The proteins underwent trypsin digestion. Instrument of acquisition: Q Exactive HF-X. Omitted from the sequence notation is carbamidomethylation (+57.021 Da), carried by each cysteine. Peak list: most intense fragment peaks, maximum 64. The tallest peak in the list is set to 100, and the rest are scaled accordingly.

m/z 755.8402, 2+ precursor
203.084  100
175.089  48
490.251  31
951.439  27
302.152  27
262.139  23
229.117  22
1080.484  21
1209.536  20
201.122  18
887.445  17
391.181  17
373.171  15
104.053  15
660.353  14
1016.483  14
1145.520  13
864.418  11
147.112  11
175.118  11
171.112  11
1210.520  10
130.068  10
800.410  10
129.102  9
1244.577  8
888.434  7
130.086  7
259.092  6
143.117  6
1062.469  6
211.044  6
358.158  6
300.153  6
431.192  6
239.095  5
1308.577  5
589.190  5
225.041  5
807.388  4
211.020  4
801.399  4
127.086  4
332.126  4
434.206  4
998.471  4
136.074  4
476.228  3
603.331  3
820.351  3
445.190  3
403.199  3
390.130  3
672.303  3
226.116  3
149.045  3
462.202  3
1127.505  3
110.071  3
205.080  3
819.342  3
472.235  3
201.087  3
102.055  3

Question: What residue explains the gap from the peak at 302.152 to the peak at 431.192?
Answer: The gap is 129.040, which matches glutamate (E), residue mass 129.043.

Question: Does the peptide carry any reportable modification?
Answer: Yes, the peptide carries oxidation on M8.

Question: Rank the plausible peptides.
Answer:
  MAVEESGM[Oxidation]GIVEDK (confidence 99%)

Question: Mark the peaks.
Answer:
| m/z | ion |
|---|---|
| 203.084 | b2 |
| 175.089 | a2 |
| 490.251 | y4 |
| 951.439 | y9 |
| 302.152 | b3 |
| 262.139 | y2 |
| 229.117 | VE internal |
| 1080.484 | y10 |
| 1209.536 | y11 |
| 201.122 | VE-CO internal |
| 887.445 | y9-CH4SO |
| 391.181 | y3 |
| 373.171 | y3-H2O |
| 104.053 | Imm-M |
| 660.353 | y6 |
| 1016.483 | y10-CH4SO |
| 1145.520 | y11-CH4SO |
| 147.112 | y1 |
| 171.112 | AV internal |
| 800.410 | y8-CH4SO |
| 129.102 | y1-H2O |
| 130.086 | y1-NH3 |
| 259.092 | EE internal |
| 143.117 | AV-CO internal |
| 1062.469 | y10-H2O |
| 358.158 | VEE internal |
| 300.153 | AVE internal |
| 431.192 | b4 |
| 807.388 | y7 |
| 476.228 | y9++ |
| 603.331 | y5 |
| 445.190 | VEES internal |
| 403.199 | a4 |
| 472.235 | y4-H2O |
| 102.055 | Imm-E |

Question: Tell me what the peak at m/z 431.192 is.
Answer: The ion b4 gives the peak at m/z 431.192; it corresponds to the first 4 residues (MAVE), charge 1+.

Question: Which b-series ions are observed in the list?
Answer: b2, b3 and b4.

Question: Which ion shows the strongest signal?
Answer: The annotation at m/z 203.084 is b2, which stands for the first 2 residues (MA), charge 1+.

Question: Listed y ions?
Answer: y1, y2, y3, y4, y5, y6, y7, y9, y10 and y11.